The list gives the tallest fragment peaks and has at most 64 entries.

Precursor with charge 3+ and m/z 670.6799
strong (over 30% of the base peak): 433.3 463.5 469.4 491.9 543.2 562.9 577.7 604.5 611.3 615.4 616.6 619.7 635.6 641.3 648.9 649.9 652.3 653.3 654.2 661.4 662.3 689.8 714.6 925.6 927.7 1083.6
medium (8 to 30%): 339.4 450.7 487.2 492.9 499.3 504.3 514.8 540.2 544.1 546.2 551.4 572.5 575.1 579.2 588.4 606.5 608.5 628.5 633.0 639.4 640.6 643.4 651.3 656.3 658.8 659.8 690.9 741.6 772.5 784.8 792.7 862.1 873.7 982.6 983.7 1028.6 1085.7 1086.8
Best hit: GEKGAEAANVTGPGGVPVQGSK (confidence 90%)
Modified residues: none | Formula: C84H140N26O31 | Calculated mass: 2009.0178 Da | Matched intensity: 32% | Bond coverage: 8 of 21 | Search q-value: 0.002 | Species: Mus musculus | Specificity: one end was not made by the enzyme | Residues the ladder does not order: G1-A5, A8-V10, P13-G15, P17-K22
Labelled peaks: 463.5 [y10^2+]; 491.9 [y11^2+]; 514.8 [b11^2+]; 572.5 [b6]; 615.4 [y6]; 616.6 [y6 M+1]; 643.4 [b7]; 648.9 [b15^2+ or y14^2+]; 714.6 [y7]; 784.8 [y17^2+]; 925.6 [y10]; 927.7 [b10]; 982.6 [y11]; 1028.6 [b11]; 1083.6 [y12]; 1085.7 [b12]; 1086.8 [b12 M+1]

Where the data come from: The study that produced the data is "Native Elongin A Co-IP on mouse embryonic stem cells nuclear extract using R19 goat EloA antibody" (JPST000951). The sample was taken from Mus musculus. Digestion was done with trypsin. The mass spectrometer used was LTQ Orbitrap Velos, with CID as the fragmentation method. The fragment scans are low resolution (about ±0.5 m/z).